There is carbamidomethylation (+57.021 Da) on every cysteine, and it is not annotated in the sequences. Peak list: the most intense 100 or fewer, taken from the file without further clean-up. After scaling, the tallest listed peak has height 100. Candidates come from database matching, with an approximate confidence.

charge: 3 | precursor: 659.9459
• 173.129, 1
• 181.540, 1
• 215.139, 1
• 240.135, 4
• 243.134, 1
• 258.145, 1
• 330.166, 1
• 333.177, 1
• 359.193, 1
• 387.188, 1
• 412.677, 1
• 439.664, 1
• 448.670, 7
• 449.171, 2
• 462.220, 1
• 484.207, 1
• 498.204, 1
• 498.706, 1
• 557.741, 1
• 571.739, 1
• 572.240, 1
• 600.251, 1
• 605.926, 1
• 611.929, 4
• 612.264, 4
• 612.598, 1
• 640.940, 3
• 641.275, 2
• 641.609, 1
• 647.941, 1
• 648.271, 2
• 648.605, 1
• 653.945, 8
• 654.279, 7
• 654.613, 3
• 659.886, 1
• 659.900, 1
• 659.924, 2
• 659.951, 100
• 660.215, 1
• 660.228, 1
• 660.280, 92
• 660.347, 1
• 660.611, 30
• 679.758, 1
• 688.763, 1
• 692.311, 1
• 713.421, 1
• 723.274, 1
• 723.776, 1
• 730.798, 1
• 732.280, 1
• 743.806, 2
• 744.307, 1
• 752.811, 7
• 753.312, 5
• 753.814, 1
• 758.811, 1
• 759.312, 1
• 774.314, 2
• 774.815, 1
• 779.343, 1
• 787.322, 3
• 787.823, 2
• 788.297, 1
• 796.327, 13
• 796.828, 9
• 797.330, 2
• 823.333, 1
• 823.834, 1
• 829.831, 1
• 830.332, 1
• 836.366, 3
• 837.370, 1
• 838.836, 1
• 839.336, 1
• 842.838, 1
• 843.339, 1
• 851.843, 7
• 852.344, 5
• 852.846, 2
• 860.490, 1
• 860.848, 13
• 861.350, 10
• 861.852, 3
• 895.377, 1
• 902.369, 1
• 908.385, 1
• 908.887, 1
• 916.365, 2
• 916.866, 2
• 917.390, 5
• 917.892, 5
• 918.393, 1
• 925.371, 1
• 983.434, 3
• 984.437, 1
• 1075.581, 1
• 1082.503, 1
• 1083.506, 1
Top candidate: GSLESPATDVFGSTEEGEK with a calcium ion in place of two protons (+37.947 Da); the site is not settled, probability 0.90
Protein's organism: Homo sapiens
Measured neutral mass: 1976.816 Da
Fragment annotation:
  333.177 y3
  462.220 y4
  692.311 y6
  779.343 y7
  836.366 y8
  983.434 y9
  1082.503 y10
  752.811 y14^2+
  796.327 y15^2+
  860.848 y16^2+
  917.390 y17^2+
  611.929 y17^3+
  640.940 y18^3+
  258.145 b3
  387.188 b4
  743.806 y14-18^2+
  787.322 y15-18^2+
  851.843 y16-18^2+
  908.385 y17-18^2+
  240.135 b3-18
  359.193 a4
  653.945 parent-18^3+
  659.951 parent^3+
  215.139 int. LE-28
  243.134 int. LE
  330.166 int. SLE
  612.264 y17^3+ 13C
  612.598 y17^3+ 13C2
  641.275 y18^3+ 13C
  641.609 y18^3+ 13C2
  654.279 parent-18^3+ 13C
  654.613 parent-18^3+ 13C2
  660.280 parent^3+ 13C
  660.611 parent^3+ 13C2
  744.307 y14-18^2+ 13C
  753.312 y14^2+ 13C
  753.814 y14^2+ 13C2
  787.823 y15-18^2+ 13C
  796.828 y15^2+ 13C
  797.330 y15^2+ 13C2
  837.370 y8 13C
  852.344 y16-18^2+ 13C
  852.846 y16-18^2+ 13C2
  861.350 y16^2+ 13C
  861.852 y16^2+ 13C2
  908.887 y17-18^2+ 13C
  917.892 y17^2+ 13C
  918.393 y17^2+ 13C2
  984.437 y9 13C
  1083.506 y10 13C

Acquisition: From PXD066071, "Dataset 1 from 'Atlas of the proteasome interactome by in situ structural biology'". The biological source of the sample is Homo sapiens. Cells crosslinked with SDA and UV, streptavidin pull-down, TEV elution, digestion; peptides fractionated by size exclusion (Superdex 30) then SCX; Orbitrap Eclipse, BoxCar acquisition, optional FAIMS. The sample: treatment: in situ SDA crosslinking with UV; fraction: SEC fraction 8. The digestion used trypsin. These spectra were measured on Orbitrap Eclipse.